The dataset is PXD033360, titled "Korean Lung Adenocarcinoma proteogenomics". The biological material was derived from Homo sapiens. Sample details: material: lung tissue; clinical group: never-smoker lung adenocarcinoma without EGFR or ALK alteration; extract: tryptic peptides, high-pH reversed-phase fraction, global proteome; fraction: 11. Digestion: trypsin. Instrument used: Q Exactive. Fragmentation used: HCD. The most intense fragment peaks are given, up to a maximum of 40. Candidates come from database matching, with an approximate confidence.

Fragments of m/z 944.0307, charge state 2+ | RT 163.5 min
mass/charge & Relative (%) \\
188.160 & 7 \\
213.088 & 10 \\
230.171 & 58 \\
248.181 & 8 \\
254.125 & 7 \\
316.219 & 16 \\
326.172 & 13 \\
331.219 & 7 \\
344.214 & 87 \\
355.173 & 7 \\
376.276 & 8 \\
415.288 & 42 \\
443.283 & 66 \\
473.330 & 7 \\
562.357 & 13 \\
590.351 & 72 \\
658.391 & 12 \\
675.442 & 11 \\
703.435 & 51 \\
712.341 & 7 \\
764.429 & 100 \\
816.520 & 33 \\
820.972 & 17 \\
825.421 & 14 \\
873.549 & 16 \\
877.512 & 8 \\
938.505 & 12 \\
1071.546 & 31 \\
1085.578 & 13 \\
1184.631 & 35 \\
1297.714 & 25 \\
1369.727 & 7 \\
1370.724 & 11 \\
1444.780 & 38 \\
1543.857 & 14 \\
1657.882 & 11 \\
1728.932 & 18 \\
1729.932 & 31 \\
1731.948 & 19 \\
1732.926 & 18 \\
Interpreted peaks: 1071.546 [y10], 1184.631 [y11 +I], 1297.714 [y12 +I], 1444.780 [y13 +F], 1543.857 [y14 +V], 344.214 [b1 +(+229.16)-N], 443.283 [b2 +V], 590.351 [b3 +F], 703.435 [b4 +I], 816.520 [b5 +I], 873.549 [b6 +G], 658.391 [b10++], 764.429 [b12++ +PD], 820.972 [b13++ +I], 877.512 [b14++ +I], 316.219 [a1], 415.288 [a2], 562.357 [a3], 675.442 [a4], 213.088 [internal-PD], 326.172 [internal-PDI], 230.171 [tag ion]
What it could be:
1) (+229.16)-NVFIIGATNRPDIID [high]
Calculated monoisotopic mass: 1886.0465 Da | Precursor error: +0.2 ppm | Explained intensity: 78% | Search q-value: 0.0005 | Protein's organism: Homo sapiens